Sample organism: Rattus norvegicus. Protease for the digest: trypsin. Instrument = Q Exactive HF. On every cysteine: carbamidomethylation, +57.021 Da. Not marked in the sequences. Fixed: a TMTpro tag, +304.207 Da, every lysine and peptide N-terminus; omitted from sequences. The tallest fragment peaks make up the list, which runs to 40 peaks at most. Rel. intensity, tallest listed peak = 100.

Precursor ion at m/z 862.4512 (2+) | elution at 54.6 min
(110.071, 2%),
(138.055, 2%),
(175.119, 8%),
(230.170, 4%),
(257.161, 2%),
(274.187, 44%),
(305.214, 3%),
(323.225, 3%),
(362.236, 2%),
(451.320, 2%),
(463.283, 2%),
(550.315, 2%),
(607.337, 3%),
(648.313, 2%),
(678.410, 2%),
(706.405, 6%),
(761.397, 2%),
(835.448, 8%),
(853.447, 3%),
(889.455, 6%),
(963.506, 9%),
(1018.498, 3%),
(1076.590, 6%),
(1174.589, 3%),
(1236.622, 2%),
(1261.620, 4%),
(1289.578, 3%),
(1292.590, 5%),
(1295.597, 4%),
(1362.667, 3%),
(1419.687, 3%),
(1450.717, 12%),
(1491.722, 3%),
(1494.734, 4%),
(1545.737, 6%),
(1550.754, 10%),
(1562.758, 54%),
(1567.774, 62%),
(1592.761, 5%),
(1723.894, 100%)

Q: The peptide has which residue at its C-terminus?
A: Arginine (R)

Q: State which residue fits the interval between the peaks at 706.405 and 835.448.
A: A difference of 129.043 is observed; it matches glutamate (E), residue mass 129.043.

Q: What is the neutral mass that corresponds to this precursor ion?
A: Mass (neutral) 1722.888 Da, computed as (m/z − 1.00728) × 2.

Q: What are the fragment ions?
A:
ion	m/z
y1	175.12
y2-NH3	257.16
y2	274.19
tag ion	305.21
b1	362.24
b2	463.28
b3	550.32
b4	607.34
y5	648.31
a5	678.41
b5	706.41
y6	761.40
b6	835.45
precursor-H2O++	853.45
y7	889.46
b7	963.51
y8	1018.50
b8	1076.59
y10	1174.59
b9	1236.62
y11	1261.62
y12	1362.67
b11	1450.72
precursor	1723.89

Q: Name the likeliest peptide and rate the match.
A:
1. GTSGVEQICVDVR (near certain, 99%)

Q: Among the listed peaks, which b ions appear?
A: b1, b2, b3, b4, b5, b6, b7, b8, b9 and b11.